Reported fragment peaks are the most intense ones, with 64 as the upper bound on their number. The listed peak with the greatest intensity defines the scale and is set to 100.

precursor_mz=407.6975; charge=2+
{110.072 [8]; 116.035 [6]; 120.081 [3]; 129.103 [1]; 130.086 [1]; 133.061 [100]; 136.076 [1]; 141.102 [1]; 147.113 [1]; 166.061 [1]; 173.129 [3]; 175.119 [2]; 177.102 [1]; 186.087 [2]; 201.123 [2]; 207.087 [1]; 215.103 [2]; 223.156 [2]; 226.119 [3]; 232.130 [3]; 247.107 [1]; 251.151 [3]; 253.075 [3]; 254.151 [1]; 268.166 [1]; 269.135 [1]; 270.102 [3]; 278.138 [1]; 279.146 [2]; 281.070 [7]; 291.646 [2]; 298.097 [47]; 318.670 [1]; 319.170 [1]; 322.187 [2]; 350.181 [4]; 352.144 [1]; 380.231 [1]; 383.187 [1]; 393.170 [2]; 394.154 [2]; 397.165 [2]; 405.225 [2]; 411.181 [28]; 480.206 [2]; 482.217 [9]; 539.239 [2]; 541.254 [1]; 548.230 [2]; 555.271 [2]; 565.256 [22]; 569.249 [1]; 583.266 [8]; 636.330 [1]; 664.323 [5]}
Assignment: C(cam)HIATVN [strong, 95%]
Calculated mass: 813.3803 Da
Precursor mass error: +0.2 ppm
Intensity explained: 81%
Cleavages seen: 5 of 6
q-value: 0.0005
Precursor neutral mass: 813.380 Da
Cleavage: one end was not made by the enzyme
Order not shown by the fragments: C1-H2
Labelled peaks:
{110.072 [8] H immonium; 116.035 [6] y1-NH3; 120.081 [3] n/a; 129.103 [1] n/a; 130.086 [1] n/a; 133.061 [100] y1; 136.076 [1] n/a; 141.102 [1] n/a; 147.113 [1] n/a; 166.061 [1] n/a; 173.129 [3] TV-CO internal; 175.119 [2] n/a; 177.102 [1] n/a; 186.087 [2] n/a; 201.123 [2] TV internal; 207.087 [1] n/a; 215.103 [2] y2-NH3; 223.156 [2] HI-CO internal; 226.119 [3] n/a; 232.130 [3] y2; 247.107 [1] n/a; 251.151 [3] HI internal; 253.075 [3] n/a; 254.151 [1] n/a; 268.166 [1] n/a; 269.135 [1] n/a; 270.102 [3] a2; 278.138 [1] n/a; 279.146 [2] n/a; 281.070 [7] n/a; 291.646 [2] n/a; 298.097 [47] b2; 318.670 [1] n/a; 319.170 [1] y6-NH3++; 322.187 [2] HIA internal; 350.181 [4] n/a; 352.144 [1] n/a; 380.231 [1] n/a; 383.187 [1] a3; 393.170 [2] b3-H2O; 394.154 [2] n/a; 397.165 [2] n/a; 405.225 [2] n/a; 411.181 [28] b3; 480.206 [2] n/a; 482.217 [9] b4; 539.239 [2] n/a; 541.254 [1] n/a; 548.230 [2] n/a; 555.271 [2] a5; 565.256 [22] b5-H2O; 569.249 [1] n/a; 583.266 [8] b5; 636.330 [1] n/a; 664.323 [5] b6-H2O}

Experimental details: Enzyme used for proteolysis: trypsin. For these measurements the instrument was Q Exactive HF and fragmentation was done by HCD.